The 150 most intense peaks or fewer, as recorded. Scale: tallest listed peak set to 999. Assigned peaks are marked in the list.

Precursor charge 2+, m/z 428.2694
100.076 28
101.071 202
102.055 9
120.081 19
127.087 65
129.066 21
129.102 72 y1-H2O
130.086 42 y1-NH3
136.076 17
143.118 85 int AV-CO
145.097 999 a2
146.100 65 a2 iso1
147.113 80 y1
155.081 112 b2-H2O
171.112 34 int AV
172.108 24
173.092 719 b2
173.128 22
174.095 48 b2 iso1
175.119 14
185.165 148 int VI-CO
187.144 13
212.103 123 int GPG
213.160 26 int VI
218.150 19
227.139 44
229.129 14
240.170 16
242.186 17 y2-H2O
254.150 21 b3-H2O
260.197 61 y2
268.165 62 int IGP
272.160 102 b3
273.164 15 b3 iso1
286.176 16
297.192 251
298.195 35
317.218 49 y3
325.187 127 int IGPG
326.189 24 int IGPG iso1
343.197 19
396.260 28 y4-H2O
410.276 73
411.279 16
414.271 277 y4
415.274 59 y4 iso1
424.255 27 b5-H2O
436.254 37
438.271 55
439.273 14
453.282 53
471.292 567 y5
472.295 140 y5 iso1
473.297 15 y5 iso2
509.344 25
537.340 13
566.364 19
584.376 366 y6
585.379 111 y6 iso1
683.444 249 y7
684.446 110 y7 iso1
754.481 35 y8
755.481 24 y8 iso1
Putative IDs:
1. TAVIGPGLK - 0.99
Modified residues: none; Molecular formula: C39H70N10O11; Theoretical neutral mass: 854.5226 Da; Cleavages seen: 8 of 8; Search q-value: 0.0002; Organism: Synechococcus elongatus; Observed mass: 854.524 Da; Residues the ladder does not order: none

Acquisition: The sample was sourced from Synechococcus elongatus PCC 7942 = FACHB-805. The sample: strain: PCC 7942; material: isolated thylakoid membranes; genotype: wild type; medium: BG11; treatment: growth light (40 µmol photons m-2 s-1); time: 14 days. The protein sample was treated with trypsin for digestion. The mass spectrometer used for acquisition was Q Exactive.